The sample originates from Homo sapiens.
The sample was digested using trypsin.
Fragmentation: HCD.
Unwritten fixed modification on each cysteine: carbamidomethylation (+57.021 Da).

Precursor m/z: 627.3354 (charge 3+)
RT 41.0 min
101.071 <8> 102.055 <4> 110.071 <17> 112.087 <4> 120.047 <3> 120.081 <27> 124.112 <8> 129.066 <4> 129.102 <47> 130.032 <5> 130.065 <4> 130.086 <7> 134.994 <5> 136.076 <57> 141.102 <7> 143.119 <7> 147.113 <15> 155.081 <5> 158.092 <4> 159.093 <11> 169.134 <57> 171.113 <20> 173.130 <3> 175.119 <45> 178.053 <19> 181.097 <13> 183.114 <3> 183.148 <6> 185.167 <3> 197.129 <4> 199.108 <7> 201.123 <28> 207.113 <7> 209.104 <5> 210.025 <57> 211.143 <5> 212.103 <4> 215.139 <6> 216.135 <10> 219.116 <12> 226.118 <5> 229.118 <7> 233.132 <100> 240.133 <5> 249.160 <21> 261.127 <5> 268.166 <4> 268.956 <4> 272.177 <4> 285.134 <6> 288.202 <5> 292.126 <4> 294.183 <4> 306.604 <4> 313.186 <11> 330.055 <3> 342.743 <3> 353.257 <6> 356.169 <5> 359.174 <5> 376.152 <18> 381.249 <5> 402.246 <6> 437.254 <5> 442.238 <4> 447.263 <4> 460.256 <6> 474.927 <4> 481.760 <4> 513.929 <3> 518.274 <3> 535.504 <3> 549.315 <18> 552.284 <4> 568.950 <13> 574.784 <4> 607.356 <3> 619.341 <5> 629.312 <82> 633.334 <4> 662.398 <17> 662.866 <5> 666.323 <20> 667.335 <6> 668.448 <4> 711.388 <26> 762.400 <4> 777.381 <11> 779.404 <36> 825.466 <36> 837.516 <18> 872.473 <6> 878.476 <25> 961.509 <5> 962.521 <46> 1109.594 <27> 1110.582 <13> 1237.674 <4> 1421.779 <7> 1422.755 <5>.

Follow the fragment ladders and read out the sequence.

The precursor at m/z 627.3354, charge 3+, has a neutral mass of 1878.984 Da.

Take water plus a proton (19.018) as the start and read the y series from the C-terminus:
y1 175.119: +156.101 = R
y2 288.202: +113.083 = L/I
y3 402.246: +114.044 = N
y4 549.315: +147.069 = F
y5 662.398: +113.083 = L/I
y6 825.466: +163.068 = Y
y7 962.521: +137.055 = H
y8 1109.594: +147.073 = F
y9 1237.674: +128.080 = K
From the end of the y ladder to the whole peptide (MH+): 642.32 = a gap that this step does not resolve

So far the sequence reads <gap 642.32>KFHYLFNLR, with masses in place of the unread parts. Read L as L or I.

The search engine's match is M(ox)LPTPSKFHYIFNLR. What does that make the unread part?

M(ox)LPTPS accounts for the 642.32 gap (calc. 642.305).
Total: 1878.981 Da calculated, 1878.984 Da from the precursor.

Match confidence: 99%
Annotation: 110.071 (immonium H), 112.087 (immonium R-NH3), 120.047 (a1), 120.081 (immonium F), 136.076 (immonium Y), 158.092 (y1-NH3), 175.119 (y1), 197.129 (b2-CH4SO), 233.132 (a2), 261.127 (b2), 288.202 (y2), 294.183 (b3-CH4SO), 313.186 (int PSK), 402.246 (y3), 460.256 (int PSKF), 481.760 (y7 2+), 549.315 (y4), 619.341 (y9 2+), 662.398 (y5), 662.866 (y10 2+), 711.388 (y11 2+), 825.466 (y6), 962.521 (y7), 1109.594 (y8), 1237.674 (y9), 1421.779 (y11)